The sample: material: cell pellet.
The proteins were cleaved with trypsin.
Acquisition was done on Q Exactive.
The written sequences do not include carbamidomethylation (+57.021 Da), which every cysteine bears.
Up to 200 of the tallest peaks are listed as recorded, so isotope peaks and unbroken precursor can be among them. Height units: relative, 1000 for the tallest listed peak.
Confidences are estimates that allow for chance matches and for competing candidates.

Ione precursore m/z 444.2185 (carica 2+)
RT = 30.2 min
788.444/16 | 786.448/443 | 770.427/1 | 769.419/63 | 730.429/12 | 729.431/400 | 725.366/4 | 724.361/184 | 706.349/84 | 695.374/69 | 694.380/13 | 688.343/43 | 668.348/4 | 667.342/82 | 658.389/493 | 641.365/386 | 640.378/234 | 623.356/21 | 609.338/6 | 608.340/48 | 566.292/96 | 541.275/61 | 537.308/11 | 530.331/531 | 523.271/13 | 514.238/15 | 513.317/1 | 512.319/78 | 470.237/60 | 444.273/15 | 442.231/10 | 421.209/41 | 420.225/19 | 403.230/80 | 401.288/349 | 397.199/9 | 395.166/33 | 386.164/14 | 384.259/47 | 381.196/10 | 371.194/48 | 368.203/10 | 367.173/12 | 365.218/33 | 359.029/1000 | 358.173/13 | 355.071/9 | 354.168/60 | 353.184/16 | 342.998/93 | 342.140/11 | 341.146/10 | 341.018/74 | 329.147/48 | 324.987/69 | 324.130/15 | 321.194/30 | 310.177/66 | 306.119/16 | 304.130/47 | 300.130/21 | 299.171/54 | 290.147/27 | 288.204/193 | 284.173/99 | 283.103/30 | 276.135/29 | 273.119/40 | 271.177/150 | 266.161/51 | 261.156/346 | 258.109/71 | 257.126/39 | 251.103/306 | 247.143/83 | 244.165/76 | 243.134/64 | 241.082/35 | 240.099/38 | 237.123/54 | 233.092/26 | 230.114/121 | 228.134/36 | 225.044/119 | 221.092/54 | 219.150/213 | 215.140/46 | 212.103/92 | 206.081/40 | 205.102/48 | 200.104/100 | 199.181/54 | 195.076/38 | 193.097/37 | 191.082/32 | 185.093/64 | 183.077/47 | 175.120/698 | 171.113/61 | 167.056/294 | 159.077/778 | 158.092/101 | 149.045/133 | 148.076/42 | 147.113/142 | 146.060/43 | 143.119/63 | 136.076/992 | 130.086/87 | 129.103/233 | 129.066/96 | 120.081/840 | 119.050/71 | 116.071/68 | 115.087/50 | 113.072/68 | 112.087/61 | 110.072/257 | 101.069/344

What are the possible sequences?
YGTYLDR
P(correct): 99%
Other candidates: none found

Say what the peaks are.
175.120 = y1; 290.147 = y2; 403.230 = y3; 566.292 = y4; 667.342 = y5; 724.361 = y6; 221.092 = b2; 158.092 = y1-NH3; 273.119 = y2-NH3; 706.349 = y6-H2O; 354.168 = y6-NH3++; 304.130 = b3-H2O; 193.097 = a2; 112.087 = immonium R-NH3; 136.076 = immonium Y; 668.348 = y5 isotope; 725.366 = y6 isotope

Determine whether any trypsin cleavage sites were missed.
No, none.

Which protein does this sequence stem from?
Glycoside hydrolase family 57 N-terminal domain-containing protein (HMPREF9195_01916, A0AA87NQ14, Treponema medium), residues 79 to 85.

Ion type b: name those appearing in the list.
b2.

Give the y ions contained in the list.
y1, y2, y3, y4, y5 and y6.